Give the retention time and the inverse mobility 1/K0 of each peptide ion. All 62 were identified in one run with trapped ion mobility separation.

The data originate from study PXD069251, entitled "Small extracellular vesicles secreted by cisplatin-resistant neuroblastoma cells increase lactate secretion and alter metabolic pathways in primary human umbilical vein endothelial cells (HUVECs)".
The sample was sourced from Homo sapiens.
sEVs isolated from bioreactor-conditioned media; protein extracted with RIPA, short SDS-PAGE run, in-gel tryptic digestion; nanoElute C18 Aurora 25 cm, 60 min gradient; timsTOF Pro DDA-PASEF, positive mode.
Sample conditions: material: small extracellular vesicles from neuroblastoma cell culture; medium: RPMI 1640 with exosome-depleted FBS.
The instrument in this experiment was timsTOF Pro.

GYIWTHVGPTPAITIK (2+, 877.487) RT 37.3 min; 1/K0 = 1.112
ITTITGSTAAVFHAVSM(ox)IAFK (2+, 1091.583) RT 52.2 min; 1/K0 = 1.394
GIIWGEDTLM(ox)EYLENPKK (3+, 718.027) RT 45.9 min; 1/K0 = 0.937
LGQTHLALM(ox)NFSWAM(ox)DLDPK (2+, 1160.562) RT 43.2 min; 1/K0 = 1.259
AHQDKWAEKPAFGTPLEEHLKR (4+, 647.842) RT 20.8 min; 1/K0 = 0.928
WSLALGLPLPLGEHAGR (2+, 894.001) RT 51.2 min; 1/K0 = 1.123
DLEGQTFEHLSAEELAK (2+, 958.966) RT 35.9 min; 1/K0 = 1.161
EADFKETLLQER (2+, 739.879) RT 26.3 min; 1/K0 = 1.005
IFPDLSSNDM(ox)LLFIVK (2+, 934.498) RT 54.8 min; 1/K0 = 1.173
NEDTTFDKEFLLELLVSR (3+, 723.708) RT 54.8 min; 1/K0 = 0.953
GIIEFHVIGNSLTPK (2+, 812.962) RT 37.9 min; 1/K0 = 1.088
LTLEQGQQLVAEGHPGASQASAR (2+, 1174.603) RT 26.8 min; 1/K0 = 1.271
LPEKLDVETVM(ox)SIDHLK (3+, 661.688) RT 32.9 min; 1/K0 = 0.930
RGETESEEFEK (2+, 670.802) RT 10.0 min; 1/K0 = 0.966
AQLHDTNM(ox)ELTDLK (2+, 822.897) RT 19.6 min; 1/K0 = 1.066
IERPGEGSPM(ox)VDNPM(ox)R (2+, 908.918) RT 13.7 min; 1/K0 = 1.059
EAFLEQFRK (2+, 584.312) RT 25.2 min; 1/K0 = 0.888
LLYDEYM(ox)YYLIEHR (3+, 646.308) RT 40.5 min; 1/K0 = 0.876
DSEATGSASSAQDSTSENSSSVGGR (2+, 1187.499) RT 11.9 min; 1/K0 = 1.169
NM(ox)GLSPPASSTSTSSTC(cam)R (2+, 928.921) RT 14.9 min; 1/K0 = 1.095
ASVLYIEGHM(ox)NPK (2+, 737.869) RT 18.3 min; 1/K0 = 1.055
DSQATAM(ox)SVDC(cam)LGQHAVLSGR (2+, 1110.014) RT 26.9 min; 1/K0 = 1.287
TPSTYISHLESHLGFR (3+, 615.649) RT 34.6 min; 1/K0 = 0.868
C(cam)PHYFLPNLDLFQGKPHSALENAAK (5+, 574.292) RT 38.9 min; 1/K0 = 0.915
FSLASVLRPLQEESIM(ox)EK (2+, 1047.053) RT 46.5 min; 1/K0 = 1.244
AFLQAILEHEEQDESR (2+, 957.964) RT 38.4 min; 1/K0 = 1.150
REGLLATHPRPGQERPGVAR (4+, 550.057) RT 11.4 min; 1/K0 = 0.842
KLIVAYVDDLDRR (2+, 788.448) RT 28.9 min; 1/K0 = 1.076
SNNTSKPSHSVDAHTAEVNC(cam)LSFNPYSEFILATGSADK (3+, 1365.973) RT 42.5 min; 1/K0 = 1.126
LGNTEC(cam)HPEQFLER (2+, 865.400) RT 22.9 min; 1/K0 = 1.061
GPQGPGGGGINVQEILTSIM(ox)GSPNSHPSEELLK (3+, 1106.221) RT 50.1 min; 1/K0 = 1.088
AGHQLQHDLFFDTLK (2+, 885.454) RT 31.3 min; 1/K0 = 1.129
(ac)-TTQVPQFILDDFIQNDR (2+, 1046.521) RT 58.3 min; 1/K0 = 1.161
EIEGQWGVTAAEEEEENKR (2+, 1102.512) RT 25.7 min; 1/K0 = 1.243
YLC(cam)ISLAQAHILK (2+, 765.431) RT 36.9 min; 1/K0 = 1.102
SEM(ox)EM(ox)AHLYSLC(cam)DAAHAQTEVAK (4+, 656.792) RT 24.4 min; 1/K0 = 0.930
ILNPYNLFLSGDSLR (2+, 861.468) RT 52.9 min; 1/K0 = 1.091
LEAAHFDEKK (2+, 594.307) RT 10.0 min; 1/K0 = 0.918
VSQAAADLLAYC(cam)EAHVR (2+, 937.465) RT 32.4 min; 1/K0 = 1.209
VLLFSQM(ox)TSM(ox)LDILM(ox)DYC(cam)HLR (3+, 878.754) RT 48.9 min; 1/K0 = 1.061
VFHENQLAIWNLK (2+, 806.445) RT 36.8 min; 1/K0 = 1.051
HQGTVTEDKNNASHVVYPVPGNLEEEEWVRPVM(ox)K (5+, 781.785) RT 31.0 min; 1/K0 = 1.041
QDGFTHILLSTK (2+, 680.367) RT 24.5 min; 1/K0 = 1.008
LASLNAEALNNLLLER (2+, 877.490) RT 48.9 min; 1/K0 = 1.111
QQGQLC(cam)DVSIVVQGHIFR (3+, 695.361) RT 38.8 min; 1/K0 = 0.967
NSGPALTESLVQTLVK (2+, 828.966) RT 46.3 min; 1/K0 = 1.086
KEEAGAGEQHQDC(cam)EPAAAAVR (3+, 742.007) RT 10.3 min; 1/K0 = 0.879
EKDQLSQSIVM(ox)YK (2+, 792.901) RT 21.7 min; 1/K0 = 1.037
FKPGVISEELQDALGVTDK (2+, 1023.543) RT 44.4 min; 1/K0 = 1.196
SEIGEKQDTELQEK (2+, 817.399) RT 12.3 min; 1/K0 = 1.019
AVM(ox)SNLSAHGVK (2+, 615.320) RT 10.5 min; 1/K0 = 0.951
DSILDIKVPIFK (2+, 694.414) RT 48.6 min; 1/K0 = 0.995
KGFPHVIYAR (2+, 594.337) RT 16.8 min; 1/K0 = 0.914
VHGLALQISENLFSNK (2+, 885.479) RT 40.6 min; 1/K0 = 1.123
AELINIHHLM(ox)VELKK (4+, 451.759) RT 28.3 min; 1/K0 = 0.728
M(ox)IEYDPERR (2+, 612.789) RT 12.7 min; 1/K0 = 0.918
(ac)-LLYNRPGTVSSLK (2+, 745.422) RT 30.4 min; 1/K0 = 1.010
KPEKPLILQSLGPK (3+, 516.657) RT 24.0 min; 1/K0 = 0.840
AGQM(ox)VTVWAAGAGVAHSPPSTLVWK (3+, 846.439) RT 40.0 min; 1/K0 = 1.080
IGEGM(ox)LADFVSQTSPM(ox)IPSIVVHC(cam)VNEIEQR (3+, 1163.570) RT 53.9 min; 1/K0 = 1.091
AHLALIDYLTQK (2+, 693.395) RT 40.1 min; 1/K0 = 0.962
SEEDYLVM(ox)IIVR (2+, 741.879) RT 47.1 min; 1/K0 = 0.997